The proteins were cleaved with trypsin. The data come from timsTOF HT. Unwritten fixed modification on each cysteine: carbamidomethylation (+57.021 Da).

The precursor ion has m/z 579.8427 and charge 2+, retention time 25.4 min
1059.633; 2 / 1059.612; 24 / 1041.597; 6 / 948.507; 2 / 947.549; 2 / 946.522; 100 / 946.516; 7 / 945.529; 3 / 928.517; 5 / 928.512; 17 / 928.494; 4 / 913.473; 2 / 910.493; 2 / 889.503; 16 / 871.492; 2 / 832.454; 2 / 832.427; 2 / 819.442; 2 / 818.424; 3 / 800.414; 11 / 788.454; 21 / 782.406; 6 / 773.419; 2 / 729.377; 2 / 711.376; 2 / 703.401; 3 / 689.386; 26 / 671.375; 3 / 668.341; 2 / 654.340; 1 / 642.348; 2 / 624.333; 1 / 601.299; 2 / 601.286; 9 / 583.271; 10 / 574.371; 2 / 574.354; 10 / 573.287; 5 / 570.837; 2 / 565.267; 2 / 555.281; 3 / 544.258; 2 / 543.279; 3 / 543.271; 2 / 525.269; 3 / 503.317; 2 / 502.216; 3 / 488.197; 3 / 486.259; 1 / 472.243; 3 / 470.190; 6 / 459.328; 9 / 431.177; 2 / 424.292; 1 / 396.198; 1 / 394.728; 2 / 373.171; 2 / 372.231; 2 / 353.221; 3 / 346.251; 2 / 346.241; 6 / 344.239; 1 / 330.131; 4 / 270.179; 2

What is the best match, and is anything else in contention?
- VLGTVDDIKAK	0.99

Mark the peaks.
{"270.179": "b(3)", "330.131": "internal-VDD", "346.241": "y(3)", "353.221": "b(4)-H2O", "373.171": "internal-GTVD", "394.728": "y(7)^2", "431.177": "internal-TVDD", "459.328": "y(4)", "472.243": "internal-DDIK", "570.837": "prec-H2O^2", "574.354": "y(5)", "671.375": "y(6)-H2O", "689.386": "y(6)", "788.454": "y(7)", "871.492": "y(8)-H2O", "889.503": "y(8)", "928.512": "y(9)-H2O", "946.522": "y(9)", "1041.597": "y(10)-H2O", "1059.612": "y(10)"}

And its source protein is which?
N5-carboxyaminoimidazole ribonucleotide mutase (purE, A0A3M7TFZ9), residues 150 to 160.